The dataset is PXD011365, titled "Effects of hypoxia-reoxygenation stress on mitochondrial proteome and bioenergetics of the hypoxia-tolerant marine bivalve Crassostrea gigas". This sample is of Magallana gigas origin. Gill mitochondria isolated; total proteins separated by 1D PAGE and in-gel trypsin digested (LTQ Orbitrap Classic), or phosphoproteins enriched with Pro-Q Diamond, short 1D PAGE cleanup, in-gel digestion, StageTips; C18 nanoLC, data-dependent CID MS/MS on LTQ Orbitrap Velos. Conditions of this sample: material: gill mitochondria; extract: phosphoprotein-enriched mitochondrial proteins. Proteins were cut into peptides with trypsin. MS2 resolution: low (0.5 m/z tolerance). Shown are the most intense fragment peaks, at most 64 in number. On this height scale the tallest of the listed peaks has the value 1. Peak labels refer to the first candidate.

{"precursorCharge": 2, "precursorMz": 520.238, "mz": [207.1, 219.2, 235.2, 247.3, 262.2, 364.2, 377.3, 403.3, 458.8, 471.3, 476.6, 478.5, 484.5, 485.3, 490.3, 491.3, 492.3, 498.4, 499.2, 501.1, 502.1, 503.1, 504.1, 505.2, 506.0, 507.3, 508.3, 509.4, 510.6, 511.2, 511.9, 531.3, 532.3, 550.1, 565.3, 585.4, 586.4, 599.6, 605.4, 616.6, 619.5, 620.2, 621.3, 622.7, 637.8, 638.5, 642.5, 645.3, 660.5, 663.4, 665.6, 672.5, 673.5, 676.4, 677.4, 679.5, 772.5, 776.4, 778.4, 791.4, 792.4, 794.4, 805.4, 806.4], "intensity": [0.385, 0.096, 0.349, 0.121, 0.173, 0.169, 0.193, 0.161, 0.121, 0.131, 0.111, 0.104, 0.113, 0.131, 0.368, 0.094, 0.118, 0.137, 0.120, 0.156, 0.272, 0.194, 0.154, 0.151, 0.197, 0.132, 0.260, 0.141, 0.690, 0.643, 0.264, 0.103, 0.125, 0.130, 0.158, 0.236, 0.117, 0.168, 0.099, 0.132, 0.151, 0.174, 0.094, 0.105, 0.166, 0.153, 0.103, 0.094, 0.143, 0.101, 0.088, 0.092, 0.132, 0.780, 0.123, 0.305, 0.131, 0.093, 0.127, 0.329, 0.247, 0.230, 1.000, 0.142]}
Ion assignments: 262.2 -> y2 +SR | 377.3 -> y3 +D | 490.3 -> y4 +L | 619.5 -> y5 +E | 676.4 -> y6 +G | 805.4 -> y7 +E | 235.2 -> b2 +SF | 364.2 -> b3 +E | 663.4 -> b6 +GEL | 778.4 -> b7 +D | 532.3 -> b5-H2O | 645.3 -> b6-H2O | 207.1 -> a2 | 511.2 -> p-H2O 2+ | 491.3 -> y4 isotope | 677.4 -> y6 isotope | 806.4 -> y7 isotope
Call: SFEGELDSR (prob. 99%)
Mods: none; Chemical formula: C43H66N12O18; Calculated monoisotopic mass: 1038.4618 Da; Explained intensity: 39%; Backbone bonds with an ion: 6 of 8; Protein match: Cilia-and flagella-associated protein 44 (A0A8W8KXQ6)